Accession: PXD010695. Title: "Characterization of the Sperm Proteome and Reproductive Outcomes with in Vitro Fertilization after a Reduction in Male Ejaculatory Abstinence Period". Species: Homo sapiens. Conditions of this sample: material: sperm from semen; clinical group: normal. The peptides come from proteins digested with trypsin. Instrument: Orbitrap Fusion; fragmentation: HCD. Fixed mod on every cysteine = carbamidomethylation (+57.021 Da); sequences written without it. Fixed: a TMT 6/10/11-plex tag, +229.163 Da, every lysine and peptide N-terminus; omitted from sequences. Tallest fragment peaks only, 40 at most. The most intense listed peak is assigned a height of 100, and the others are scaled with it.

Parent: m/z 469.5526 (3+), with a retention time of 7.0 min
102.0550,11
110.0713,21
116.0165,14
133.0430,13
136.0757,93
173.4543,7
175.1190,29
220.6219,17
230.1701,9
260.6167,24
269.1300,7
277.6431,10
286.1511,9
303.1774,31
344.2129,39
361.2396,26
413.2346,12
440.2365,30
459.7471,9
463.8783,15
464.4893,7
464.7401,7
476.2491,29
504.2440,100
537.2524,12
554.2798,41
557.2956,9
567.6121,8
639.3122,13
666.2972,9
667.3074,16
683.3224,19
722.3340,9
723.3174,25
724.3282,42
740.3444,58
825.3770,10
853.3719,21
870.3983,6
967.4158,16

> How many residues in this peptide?
Its length is 9 residues.

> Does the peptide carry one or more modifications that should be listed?
No modifications to list.

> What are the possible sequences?
NCYGENHQR, probability 0.99

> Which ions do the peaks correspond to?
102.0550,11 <imm(E)>
110.0713,21 <imm(H)>
116.0165,14 <unknown>
133.0430,13 <imm(C(cam))>
136.0757,93 <imm(Y)>
173.4543,7 <unknown>
175.1190,29 <y1>
220.6219,17 <y3++>
230.1701,9 <tag ion>
260.6167,24 <unknown>
269.1300,7 <y4-NH3++>
277.6431,10 <y4++>
286.1511,9 <y2-NH3>
303.1774,31 <y2>
344.2129,39 <b1>
361.2396,26 <unknown>
413.2346,12 <unknown>
440.2365,30 <y3>
459.7471,9 <unknown>
463.8783,15 <p-NH3+++>
464.4893,7 <unknown>
464.7401,7 <unknown>
476.2491,29 <a2>
504.2440,100 <b2>
537.2524,12 <y4-NH3>
554.2798,41 <y4>
557.2956,9 <unknown>
567.6121,8 <unknown>
639.3122,13 <a3>
666.2972,9 <y5-NH3>
667.3074,16 <b3>
683.3224,19 <y5>
722.3340,9 <y6-H2O>
723.3174,25 <y6-NH3>
724.3282,42 <b4>
740.3444,58 <y6>
825.3770,10 <a5>
853.3719,21 <b5>
870.3983,6 <unknown>
967.4158,16 <b6>

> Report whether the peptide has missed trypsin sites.
Zero.

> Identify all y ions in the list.
y1, y2, y3, y4, y5 and y6.